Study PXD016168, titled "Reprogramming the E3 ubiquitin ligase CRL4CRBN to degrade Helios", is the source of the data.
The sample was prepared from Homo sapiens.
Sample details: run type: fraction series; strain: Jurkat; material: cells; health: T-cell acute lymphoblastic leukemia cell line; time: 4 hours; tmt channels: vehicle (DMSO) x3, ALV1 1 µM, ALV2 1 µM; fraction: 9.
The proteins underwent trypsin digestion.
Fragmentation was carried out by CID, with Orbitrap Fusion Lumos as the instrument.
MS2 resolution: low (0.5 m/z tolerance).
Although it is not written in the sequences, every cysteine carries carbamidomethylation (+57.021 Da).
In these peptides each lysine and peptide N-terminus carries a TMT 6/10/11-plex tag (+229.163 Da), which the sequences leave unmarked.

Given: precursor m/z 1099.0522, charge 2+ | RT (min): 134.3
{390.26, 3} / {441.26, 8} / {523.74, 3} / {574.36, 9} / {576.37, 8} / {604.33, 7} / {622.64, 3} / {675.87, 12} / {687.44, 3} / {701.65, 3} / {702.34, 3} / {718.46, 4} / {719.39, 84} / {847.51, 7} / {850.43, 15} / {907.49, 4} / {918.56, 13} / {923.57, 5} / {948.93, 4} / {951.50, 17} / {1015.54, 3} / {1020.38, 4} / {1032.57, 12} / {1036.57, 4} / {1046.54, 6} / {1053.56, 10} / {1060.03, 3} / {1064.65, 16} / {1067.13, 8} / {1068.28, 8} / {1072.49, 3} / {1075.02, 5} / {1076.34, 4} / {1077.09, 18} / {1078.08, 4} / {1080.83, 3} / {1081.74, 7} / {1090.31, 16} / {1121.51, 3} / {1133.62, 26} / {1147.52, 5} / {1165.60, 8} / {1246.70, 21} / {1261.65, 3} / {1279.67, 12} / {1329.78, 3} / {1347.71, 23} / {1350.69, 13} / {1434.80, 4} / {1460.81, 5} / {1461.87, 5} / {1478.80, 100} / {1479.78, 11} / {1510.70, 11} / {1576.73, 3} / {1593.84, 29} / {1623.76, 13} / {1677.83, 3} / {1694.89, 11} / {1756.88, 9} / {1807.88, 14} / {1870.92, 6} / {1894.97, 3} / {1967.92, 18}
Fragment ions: 390.26 = y3 | 441.26 = b2 | 574.36 = y5 | 576.37 = a3 | 604.33 = b3 | 687.44 = y6 | 702.34 = b4-17 | 719.39 = b4 | 847.51 = y7 | 850.43 = b5 | 918.56 = y8 | 923.57 = a6 | 951.50 = b6 | 1015.54 = y9-17 | 1032.57 = y9 | 1036.57 = a7 | 1046.54 = b7-18 | 1064.65 = b7 | 1090.31 = parent-18^2 | 1133.62 = y10 | 1147.52 = b8-18 | 1165.60 = b8 | 1246.70 = y11 | 1261.65 = b9-18 | 1279.67 = b9 | 1329.78 = y12-18 | 1347.71 = y12 | 1350.69 = b10 | 1460.81 = y13-18 | 1461.87 = y13-18 isotope | 1478.80 = y13 | 1479.78 = y13 isotope | 1510.70 = b11 | 1576.73 = y14-17 | 1593.84 = y14 | 1623.76 = b12 | 1677.83 = b13-17 | 1694.89 = b13 | 1756.88 = y15 | 1807.88 = b14 | 1870.92 = y16 | 1894.97 = b15
Proposed sequence: PNYDMTLTNACIALSQR 99%
Formula: C90[13C]4H154N25[15N]O30S2; Explained intensity: 81%; Neutral mass: 2196.090 Da